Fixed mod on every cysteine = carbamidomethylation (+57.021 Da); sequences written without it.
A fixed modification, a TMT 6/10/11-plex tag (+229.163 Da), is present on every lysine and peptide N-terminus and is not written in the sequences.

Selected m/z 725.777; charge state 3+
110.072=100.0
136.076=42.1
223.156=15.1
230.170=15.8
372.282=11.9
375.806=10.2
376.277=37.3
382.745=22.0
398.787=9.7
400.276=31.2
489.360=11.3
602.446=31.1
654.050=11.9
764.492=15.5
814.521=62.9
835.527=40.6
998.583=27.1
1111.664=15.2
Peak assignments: imm. H at 110.072 | y5 at 814.521 | imm. Y at 136.076 | b7 at 835.527 | y1 at 376.277 | b2 at 400.276 | y3 at 602.446 | b8 at 998.583 | intact tag at 230.170 | b6 at 764.492 | b9 at 1111.664 | a2 at 372.282 | y2 at 489.360
Best match: GLPPVAAYLHIPDIIK - 99%
PTMs: only the fixed ones | Formula: C99[13C]8H173N21[15N]2O24 | Bonds covered: 9 of 15 | Measured neutral mass: 2174.309 Da | Order not shown by the fragments: G1-L2, P3-A6, H10-I11, P12-D13

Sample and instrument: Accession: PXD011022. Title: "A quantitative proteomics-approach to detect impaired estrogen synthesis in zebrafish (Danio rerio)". The sample originates from Danio rerio. Conditions of this sample: material: liver; time: 21 days exposure. Protease: trypsin. The spectra were recorded on Q Exactive.